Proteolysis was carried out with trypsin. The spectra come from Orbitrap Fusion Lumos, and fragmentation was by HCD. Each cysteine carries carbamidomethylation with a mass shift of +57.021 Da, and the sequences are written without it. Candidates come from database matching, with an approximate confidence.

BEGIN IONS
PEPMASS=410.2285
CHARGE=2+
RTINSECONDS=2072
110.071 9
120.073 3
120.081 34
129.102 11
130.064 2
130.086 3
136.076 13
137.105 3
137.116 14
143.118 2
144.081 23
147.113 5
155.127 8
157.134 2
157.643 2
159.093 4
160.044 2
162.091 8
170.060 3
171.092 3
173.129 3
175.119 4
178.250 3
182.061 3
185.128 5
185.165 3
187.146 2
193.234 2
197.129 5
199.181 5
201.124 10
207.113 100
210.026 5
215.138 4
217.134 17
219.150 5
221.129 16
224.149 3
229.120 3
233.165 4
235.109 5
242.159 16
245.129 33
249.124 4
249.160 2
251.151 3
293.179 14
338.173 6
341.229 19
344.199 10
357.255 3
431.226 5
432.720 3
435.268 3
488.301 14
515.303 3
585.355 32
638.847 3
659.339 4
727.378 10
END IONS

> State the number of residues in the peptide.
7 residues long.

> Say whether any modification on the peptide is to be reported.
Yes. What should be reported: a heavy SILAC label on K7.

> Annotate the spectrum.
207.11 a2 | 120.08 imm(F) | 245.13 internal-FP | 585.36 y5 | 341.23 y3 | 217.13 internal-FP-CO | 242.16 y2 | 137.12 y1-H2O | 488.30 y4 | 293.18 y5++ | 344.20 internal-PFV | 155.13 y1 | 235.11 b2 | 224.15 y2-H2O

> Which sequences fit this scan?
SFPFVSK(+8)
Confidence: firm, 99%
Runners-up: none

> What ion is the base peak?
The peak at m/z 207.113 comes from a2, that is, the first 2 residues (SF), charge 1+, minus CO.

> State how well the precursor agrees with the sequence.
Error in ppm: +0.8 (calculated m/z 410.2282).